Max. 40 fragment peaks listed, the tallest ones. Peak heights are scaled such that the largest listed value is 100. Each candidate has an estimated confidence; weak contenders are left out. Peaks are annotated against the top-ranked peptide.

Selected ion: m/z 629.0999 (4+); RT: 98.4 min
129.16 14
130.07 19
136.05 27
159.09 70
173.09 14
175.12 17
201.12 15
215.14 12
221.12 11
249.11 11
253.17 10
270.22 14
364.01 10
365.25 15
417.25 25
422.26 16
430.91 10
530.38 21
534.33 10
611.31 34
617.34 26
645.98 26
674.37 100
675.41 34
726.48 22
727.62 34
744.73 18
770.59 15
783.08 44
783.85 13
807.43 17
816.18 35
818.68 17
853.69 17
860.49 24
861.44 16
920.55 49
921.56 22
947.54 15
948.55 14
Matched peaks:
175.12 y1 +R
417.25 y3 +LE
530.38 y4 +I
617.34 y5 +S
674.37 y6 +G
860.49 y7 +W
947.54 y8 +S
270.22 b2 +LR
249.11 b4 2+ +PE
611.31 b5 +D
807.43 b7 +PV
645.98 b11 2+
727.62 b12 2+ +Y
253.17 b2-NH3
818.68 b14-H2O 2+
430.91 y7 2+ or b11 3+
920.55 b8 or b15 2+
136.05 imm Y
159.09 imm W
675.41 y6 iso1
861.44 y7 iso1
Top candidate: LRPEDPVLKELYLSWGSILER (very high, 99%)
Modified residues: none
Precursor mass error: +0.6 ppm
Intensity explained: 64%
Bond coverage: 13 of 20
Source protein: Gem-associated protein 5 (Gemin5, Q8BX17)
Organism: Mus musculus

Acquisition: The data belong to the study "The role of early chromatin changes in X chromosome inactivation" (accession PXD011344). Species sampled: Mus musculus. Sample conditions: strain: TX1072 female embryonic stem cell line or derived clone; material: embryonic stem cell nuclear extract; extract: anti-FLAG immunoprecipitation, on-bead digest. Digestion: trypsin. MS2 spectra: HCD, acquired on Orbitrap Fusion. Fragments were measured at unit resolution, so match them within 0.5 m/z.